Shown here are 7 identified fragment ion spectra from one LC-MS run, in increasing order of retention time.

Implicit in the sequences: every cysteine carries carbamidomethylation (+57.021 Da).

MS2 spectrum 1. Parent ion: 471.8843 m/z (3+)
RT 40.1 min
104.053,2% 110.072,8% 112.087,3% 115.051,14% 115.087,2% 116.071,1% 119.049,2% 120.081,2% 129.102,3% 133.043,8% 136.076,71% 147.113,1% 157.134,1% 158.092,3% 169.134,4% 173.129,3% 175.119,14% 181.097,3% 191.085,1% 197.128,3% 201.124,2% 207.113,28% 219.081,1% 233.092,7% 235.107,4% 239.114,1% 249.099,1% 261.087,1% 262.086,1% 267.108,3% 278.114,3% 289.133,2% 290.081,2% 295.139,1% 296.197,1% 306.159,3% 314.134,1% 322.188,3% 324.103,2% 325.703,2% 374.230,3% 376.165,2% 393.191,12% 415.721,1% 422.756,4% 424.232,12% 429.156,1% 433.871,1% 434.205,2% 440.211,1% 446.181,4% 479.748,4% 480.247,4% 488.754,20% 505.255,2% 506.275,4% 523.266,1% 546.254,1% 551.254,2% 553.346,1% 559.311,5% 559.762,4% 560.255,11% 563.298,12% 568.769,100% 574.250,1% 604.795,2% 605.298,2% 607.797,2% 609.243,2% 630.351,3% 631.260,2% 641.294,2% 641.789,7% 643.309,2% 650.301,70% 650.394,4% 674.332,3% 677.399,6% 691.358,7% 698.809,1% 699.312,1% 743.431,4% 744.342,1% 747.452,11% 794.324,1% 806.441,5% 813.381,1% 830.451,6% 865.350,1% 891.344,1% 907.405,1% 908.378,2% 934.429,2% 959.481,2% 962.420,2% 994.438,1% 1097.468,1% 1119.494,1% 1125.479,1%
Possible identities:
  (carb)-AYCERQGLSMR (confident, 99%)
Modifications: carbamylation on the N-terminus; Calculated monoisotopic mass: 1412.6289 Da
Fragment annotation:
- 568.769: y(9)++
- 136.076: imm. Y
- 650.301: y(10)++
- 488.754: y(8)++
- 175.119: y(1)
- 115.051: b(1)
- 393.191: y(3)
- 563.298: y(5)
- 424.232: y(7)++
- 560.255: y(9)-NH3++
- 133.043: imm. C(cam)
- 691.358: y(6)
- 641.789: y(10)-NH3++
- 506.275: y(4)
- 559.762: y(9)-H2O++
- 446.181: internal-CER
- 480.247: y(8)-H2O++ isotope
- 479.748: y(8)-H2O++
- 278.114: b(2)
- 674.332: y(6)-NH3
- 306.159: y(2)
- 158.092: y(1)-NH3
- 112.087: imm. R-NH3
- 173.129: internal-LS-CO
- 289.133: y(2)-NH3
- 376.165: y(3)-NH3
- 201.124: internal-LS
- 104.053: imm. M
- 324.103: internal-YC
- 959.481: y(8)-NH3
- 908.378: b(7)
- 609.243: internal-YCER
- 290.081: internal-CE
- 641.294: y(10)-H2O++
- 262.086: internal-CE-CO
- 415.721: y(7)-NH3++
- 219.081: internal-SM
- 191.085: internal-SM-CO
- 891.344: b(7)-NH3
- 433.871: y(10)+++

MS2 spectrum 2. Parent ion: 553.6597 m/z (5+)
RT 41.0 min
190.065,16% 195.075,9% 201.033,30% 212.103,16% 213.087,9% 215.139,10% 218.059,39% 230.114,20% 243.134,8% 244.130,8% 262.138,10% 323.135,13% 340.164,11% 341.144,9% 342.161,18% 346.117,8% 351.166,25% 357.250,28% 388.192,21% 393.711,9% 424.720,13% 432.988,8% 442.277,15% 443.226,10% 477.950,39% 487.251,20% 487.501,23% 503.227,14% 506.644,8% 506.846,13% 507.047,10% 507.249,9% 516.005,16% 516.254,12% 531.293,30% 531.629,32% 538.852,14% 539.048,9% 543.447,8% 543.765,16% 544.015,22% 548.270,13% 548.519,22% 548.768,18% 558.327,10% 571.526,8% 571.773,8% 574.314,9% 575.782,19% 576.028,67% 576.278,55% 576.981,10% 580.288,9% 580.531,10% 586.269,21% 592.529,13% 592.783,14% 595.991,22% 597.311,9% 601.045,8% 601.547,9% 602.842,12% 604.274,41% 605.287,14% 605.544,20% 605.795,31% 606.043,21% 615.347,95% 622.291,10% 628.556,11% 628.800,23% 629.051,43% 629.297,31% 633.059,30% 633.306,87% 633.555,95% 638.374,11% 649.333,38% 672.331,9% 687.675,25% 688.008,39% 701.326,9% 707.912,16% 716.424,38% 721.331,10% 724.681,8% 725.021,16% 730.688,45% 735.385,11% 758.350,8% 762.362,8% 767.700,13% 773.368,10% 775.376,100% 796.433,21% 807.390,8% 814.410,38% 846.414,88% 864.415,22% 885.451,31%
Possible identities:
  GCQTQEDCGHCPICLRPPRPGLR (confident, 99%)
Modifications: only the fixed ones; Calculated monoisotopic mass: 2763.2574 Da; Protein match: Methyl-CpG-binding domain protein 1 (MBD1, Q9UIS9); Location: 230-252
Fragment annotation:
- 730.688: y(18)+++
- 688.008: y(17)+++ isotope
- 218.059: b(2)
- 477.950: y(12)+++
- 716.424: y(12)++
- 649.333: y(16)+++
- 531.629: y(13)+++ isotope
- 531.293: y(13)+++
- 687.675: y(17)+++
- 595.991: y(15)+++
- 796.433: y(13)++
- 707.912: y(12)-NH3++
- 190.065: a(2)
- 442.277: y(4)
- 602.842: y(10)-NH3++
- 576.981: y(14)+++
- 773.368: y(19)+++
- 346.117: b(3)

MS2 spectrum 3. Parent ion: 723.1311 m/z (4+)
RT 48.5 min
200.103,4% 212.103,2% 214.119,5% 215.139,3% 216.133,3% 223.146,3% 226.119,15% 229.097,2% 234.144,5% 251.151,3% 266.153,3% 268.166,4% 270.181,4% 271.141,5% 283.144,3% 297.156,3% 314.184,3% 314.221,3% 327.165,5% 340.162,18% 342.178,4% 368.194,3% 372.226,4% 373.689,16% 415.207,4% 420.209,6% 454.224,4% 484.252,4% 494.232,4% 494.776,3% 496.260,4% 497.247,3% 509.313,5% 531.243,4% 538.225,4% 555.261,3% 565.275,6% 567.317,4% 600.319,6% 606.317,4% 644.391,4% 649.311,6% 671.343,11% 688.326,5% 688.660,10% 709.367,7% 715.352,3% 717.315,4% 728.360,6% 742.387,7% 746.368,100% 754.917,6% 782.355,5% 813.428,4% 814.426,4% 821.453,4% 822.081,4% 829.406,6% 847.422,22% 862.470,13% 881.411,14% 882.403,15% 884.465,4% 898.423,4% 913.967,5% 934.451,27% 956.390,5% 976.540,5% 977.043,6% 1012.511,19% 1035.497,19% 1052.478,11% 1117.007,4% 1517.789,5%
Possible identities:
  GSAPAGNPGATGPPLKPAVTLTSTPTQGESK (probable, 90%)
Modifications: none; Calculated monoisotopic mass: 2888.4880 Da; Protein match: Chromodomain-helicase-DNA-binding protein 8 (CHD8, Q9HCK8); Location: 255-285
Fragment annotation:
- 746.368: y(7)
- 934.451: y(9)
- 847.422: y(8)
- 1035.497: b(13)
- 340.162: internal-PAGN
- 373.689: y(7)++
- 226.119: internal-PAG
- 881.411: b(11)
- 862.470: b(20)-H2O++
- 829.406: y(8)-H2O
- 977.043: y(19)++ isotope
- 728.360: y(7)-H2O
- 649.311: y(6)
- 420.209: y(4)
- 234.144: y(2)
- 327.165: internal-PTQ
- 976.540: y(19)++
- 531.243: y(5)-NH3
- 814.426: y(16)-NH3++
- 415.207: y(8)-H2O++
- 538.225: b(7)-NH3
- 268.166: internal-PAV
- 215.139: internal-TL
- 297.156: internal-APAG
- 555.261: b(7)
- 216.133: y(2)-H2O
- 212.103: internal-NP

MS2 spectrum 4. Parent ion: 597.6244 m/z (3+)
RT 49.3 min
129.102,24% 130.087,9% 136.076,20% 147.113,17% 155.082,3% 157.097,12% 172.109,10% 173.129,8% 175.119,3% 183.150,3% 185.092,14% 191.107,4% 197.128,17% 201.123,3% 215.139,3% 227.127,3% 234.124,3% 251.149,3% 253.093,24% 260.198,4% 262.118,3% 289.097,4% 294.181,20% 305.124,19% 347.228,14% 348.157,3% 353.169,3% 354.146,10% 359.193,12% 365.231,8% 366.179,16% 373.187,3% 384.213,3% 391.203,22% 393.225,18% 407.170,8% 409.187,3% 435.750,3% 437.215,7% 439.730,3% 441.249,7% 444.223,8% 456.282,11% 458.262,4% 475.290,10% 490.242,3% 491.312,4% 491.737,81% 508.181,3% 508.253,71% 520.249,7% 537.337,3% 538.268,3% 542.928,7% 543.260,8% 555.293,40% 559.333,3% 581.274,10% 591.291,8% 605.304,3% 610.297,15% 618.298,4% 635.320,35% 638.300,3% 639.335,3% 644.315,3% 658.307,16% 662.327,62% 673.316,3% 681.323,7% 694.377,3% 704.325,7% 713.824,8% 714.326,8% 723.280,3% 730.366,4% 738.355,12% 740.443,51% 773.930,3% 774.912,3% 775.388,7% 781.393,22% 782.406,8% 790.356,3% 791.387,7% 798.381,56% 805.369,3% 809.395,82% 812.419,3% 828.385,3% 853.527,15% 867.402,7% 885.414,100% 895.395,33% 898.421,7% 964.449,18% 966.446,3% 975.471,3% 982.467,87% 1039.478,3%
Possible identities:
  AALHDPGFPSYCQSLK (confident, 99%)
Modifications: only the fixed ones; Calculated monoisotopic mass: 1789.8458 Da; Protein match: Bromodomain adjacent to zinc finger domain protein 2A (BAZ2A, Q9UIF9); Location: 906-921
Fragment annotation:
- 885.414: y(7)
- 982.467: y(8)
- 809.395: b(8)
- 491.737: y(8)++
- 508.253: b(5)
- 662.327: b(7)
- 798.381: y(6)
- 635.320: y(5)
- 253.093: internal-HD
- 129.102: y(1)-H2O
- 136.076: imm. Y
- 964.449: y(8)-H2O
- 393.225: b(4)
- 147.113: y(1)
- 366.179: internal-LHD
- 185.092: internal-PS
- 347.228: y(3)
- 157.097: internal-PS-CO
- 475.290: y(4)
- 130.087: y(1)-NH3
- 407.170: internal-HDPG
- 365.231: a(4)
- 173.129: internal-SL-CO
- 791.387: b(8)-H2O
- 867.402: y(7)-H2O
- 437.215: internal-ALHD
- 260.198: y(2)
- 618.298: y(5)-NH3
- 289.097: internal-CQ
- 458.262: y(4)-NH3
- 723.280: internal-PSYCQS
- 155.082: internal-PG
- 644.315: b(7)-H2O
- 490.242: b(5)-H2O
- 605.304: b(6)
- 251.149: internal-LH
- 201.123: internal-SL
- 975.471: b(10)-H2O
- 348.157: internal-PSY

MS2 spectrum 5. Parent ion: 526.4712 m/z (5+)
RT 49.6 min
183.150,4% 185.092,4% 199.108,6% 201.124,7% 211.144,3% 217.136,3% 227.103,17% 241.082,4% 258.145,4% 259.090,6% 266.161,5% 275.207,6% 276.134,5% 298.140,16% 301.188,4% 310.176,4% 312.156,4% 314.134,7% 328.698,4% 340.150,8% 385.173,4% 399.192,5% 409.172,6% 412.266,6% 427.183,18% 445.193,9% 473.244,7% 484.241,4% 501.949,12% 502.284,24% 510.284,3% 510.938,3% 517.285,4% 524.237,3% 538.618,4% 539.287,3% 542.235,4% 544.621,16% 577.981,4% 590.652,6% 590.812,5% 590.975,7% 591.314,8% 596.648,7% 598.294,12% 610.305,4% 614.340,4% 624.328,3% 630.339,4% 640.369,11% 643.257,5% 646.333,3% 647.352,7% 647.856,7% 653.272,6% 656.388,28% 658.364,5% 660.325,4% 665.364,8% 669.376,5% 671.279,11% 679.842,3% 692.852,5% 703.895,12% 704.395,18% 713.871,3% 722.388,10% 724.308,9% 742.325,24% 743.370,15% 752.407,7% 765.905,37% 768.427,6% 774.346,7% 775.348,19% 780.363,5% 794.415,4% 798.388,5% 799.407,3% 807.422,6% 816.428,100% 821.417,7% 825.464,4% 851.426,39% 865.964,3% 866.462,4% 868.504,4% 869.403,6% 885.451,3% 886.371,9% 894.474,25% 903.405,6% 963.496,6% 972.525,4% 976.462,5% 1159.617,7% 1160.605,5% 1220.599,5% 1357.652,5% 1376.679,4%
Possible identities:
  EEVSPEAVGVTSQRPVFCPFHKK (confident, 99%)
Modifications: only the fixed ones; Calculated monoisotopic mass: 2627.3166 Da; Protein match: Transcription intermediary factor 1-alpha (TRIM24, O15164); Location: 206-228
Fragment annotation:
- 816.428: y(6)
- 765.905: y(12)++
- 656.388: y(5)
- 894.474: y(15)++
- 742.325: b(7)
- 427.183: b(4)-H2O
- 227.103: internal-PE
- 298.140: internal-PEA
- 544.621: y(13)+++
- 671.279: b(6)
- 722.388: y(11)++
- 724.308: b(7)-H2O
- 445.193: b(4)
- 340.150: b(3)-H2O
- 201.124: internal-VT
- 1159.617: y(9)
- 596.648: y(15)+++
- 314.134: internal-SPE
- 473.244: internal-TSQR
- 653.272: b(6)-H2O
- 807.422: y(13)-H2O++
- 412.266: y(3)
- 199.108: internal-PE-CO
- 275.207: y(2)
- 259.090: b(2)
- 963.496: y(7)
- 266.161: internal-HK
- 658.364: y(10)++
- 241.082: b(2)-H2O
- 185.092: internal-SP
- 258.145: internal-GVT
- 328.698: y(5)++
- 385.173: internal-SPEA
- 866.462: y(14)++ isotope
- 510.284: internal-PFHK
- 510.938: y(12)+++
- 524.237: b(5)-H2O
- 865.964: y(14)++
- 713.871: y(11)-NH3++

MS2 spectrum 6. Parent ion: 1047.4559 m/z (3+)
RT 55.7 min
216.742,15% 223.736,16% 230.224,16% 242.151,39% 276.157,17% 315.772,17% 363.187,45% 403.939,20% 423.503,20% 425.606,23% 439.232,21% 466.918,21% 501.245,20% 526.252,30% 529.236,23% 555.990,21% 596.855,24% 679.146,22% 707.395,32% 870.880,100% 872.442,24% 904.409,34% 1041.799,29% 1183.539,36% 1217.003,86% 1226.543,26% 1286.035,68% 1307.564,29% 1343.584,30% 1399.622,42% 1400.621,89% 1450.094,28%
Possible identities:
  IQNTLHCCGVTDYRDWTDTNYYSEK selected as M+1 (probable, 90%)
Modifications: only the fixed ones; Calculated monoisotopic mass: 3138.3447 Da; Protein match: Tetraspanin-6 (TSPAN6, O43657); Location: 147-171
Fragment annotation:
- 870.880: y(13)++
- 1400.621: b(12) isotope
- 1217.003: y(19)++
- 363.187: y(3)
- 1399.622: b(12)
- 242.151: b(2)
- 1183.539: b(10)
- 904.409: y(7)
- 707.395: b(6)
- 526.252: y(4)
- 1307.564: b(21)++
- 439.232: b(4)-H2O
- 276.157: y(2)

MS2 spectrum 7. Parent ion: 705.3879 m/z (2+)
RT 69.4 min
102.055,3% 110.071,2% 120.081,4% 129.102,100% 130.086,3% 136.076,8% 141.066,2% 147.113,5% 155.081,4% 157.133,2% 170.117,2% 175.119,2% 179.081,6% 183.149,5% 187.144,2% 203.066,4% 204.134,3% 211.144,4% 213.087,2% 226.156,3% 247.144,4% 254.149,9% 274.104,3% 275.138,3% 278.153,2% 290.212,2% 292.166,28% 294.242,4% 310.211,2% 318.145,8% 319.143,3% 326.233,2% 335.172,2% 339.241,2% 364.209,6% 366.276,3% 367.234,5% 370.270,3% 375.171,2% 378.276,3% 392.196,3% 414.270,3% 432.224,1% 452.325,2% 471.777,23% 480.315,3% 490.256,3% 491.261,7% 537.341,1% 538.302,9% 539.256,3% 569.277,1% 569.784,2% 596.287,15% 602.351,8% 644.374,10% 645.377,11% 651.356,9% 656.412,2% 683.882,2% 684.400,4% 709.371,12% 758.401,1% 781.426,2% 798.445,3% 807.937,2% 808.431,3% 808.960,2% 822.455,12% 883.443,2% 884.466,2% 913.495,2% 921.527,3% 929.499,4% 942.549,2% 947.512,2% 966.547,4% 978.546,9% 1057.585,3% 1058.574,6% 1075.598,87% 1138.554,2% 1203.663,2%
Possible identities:
  (carb)-YKPGVLLGFNMK (confident, 99%)
Modifications: carbamylation on the N-terminus; Calculated monoisotopic mass: 1408.7537 Da; Protein match: Activity-dependent neuroprotector homeobox protein (ADNP, Q9H2P0); Location: 818-829
Fragment annotation:
- 129.102: y(1)-H2O
- 1075.598: y(10)
- 596.287: y(5)
- 709.371: y(6)
- 822.455: y(7)
- 254.149: internal-PGV
- 538.302: y(10)++
- 978.546: y(9)
- 318.145: b(2)-NH3
- 602.351: y(11)++
- 136.076: imm. Y
- 179.081: a(1)
- 1058.574: y(10)-NH3
- 367.234: internal-PGVL
- 147.113: y(1)
- 120.081: imm. F
- 480.315: internal-PGVLL
- 921.527: y(8)
- 392.196: y(3)
- 130.086: y(1)-NH3
- 319.143: internal-GFN
- 278.153: y(2)
- 375.171: y(3)-NH3
- 335.172: b(2)
- 432.224: b(3)
- 537.341: internal-PGVLLG

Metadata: The sample was taken from Homo sapiens. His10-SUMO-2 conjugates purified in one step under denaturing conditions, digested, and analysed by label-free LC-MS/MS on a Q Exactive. The digest was prepared with trypsin. Fragmentation was carried out by HCD.